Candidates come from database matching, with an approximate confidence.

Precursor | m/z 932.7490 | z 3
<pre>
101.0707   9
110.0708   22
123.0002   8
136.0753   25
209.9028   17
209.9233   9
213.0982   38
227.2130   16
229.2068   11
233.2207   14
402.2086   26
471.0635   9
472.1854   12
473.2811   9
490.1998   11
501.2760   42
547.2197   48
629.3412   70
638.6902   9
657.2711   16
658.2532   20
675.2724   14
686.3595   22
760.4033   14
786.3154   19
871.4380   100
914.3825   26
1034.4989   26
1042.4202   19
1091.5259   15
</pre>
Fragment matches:
m/z 101.0707: imm. Q
m/z 110.0708: imm. H
m/z 136.0753: imm. Y
m/z 213.0982: y2
m/z 402.2086: b2
m/z 473.2811: a3
m/z 490.1998: y5
m/z 501.2760: b3
m/z 547.2197: y6
m/z 629.3412: b4
m/z 658.2532: y7-17
m/z 675.2724: y7
m/z 686.3595: b5
m/z 786.3154: y8-17
m/z 871.4380: b7
m/z 914.3825: y9-17
m/z 1034.4989: b8
m/z 1042.4202: y10-17
m/z 1091.5259: b9
Likeliest peptide: (itraq4)-QEVQGGQYGSETGGSQQQQQGGGYHG 0.90
Chemical formula: C111[13C]3H170N37[15N]O45
Mass error: -0.1 ppm
Share of listed intensity explained: 81%
Bond coverage: 11 of 25
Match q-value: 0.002
Observed mass: 2795.225 Da
Peptide ends: one end was not made by the enzyme

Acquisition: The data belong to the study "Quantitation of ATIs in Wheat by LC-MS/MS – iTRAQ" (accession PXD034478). Organisms in this study: Triticum aestivum and Triticum turgidum subsp. durum. Sample conditions: material: wholemeal flour (grain); extract: total extractable protein (50% 1-propanol, Tris-HCl, DTT), tryptic peptides; itraq mix: control cultivar (114, 116) and ATI-silenced line (115, 117). The sample was digested using trypsin. Instrument | Q Exactive HF.